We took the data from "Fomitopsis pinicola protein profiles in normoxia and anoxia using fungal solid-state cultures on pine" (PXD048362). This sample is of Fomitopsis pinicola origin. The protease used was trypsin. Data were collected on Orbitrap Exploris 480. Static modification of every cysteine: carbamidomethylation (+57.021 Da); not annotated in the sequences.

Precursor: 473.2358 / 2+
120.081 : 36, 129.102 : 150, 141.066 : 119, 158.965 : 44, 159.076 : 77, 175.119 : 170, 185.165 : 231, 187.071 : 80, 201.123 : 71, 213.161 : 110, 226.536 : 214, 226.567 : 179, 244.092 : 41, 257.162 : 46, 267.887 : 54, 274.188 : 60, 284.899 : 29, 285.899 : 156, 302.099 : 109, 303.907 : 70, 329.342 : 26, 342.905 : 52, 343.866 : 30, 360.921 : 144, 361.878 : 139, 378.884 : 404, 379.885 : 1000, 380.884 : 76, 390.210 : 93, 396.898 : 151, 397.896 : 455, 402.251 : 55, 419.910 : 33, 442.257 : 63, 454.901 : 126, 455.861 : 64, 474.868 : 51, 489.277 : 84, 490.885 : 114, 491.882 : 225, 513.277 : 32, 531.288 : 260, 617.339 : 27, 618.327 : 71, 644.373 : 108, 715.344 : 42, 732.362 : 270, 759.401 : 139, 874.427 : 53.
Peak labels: 175.119 y1 | 274.188 y2 | 531.288 y4 | 644.373 y5 | 759.401 y6 | 874.427 y7 | 187.071 b2 | 302.099 b3 | 257.162 y2-NH3 | 513.277 y4-H2O | 159.076 a2
Leading candidate: ADDIEQVR
Probability correct: 0.99
Modifications: none
Formula: C38H64N12O16
Theoretical neutral mass: 944.4563 Da
Bond coverage: 6 of 7
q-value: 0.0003
Measured neutral mass: 944.457 Da
Residues the ladder does not order: E5-Q6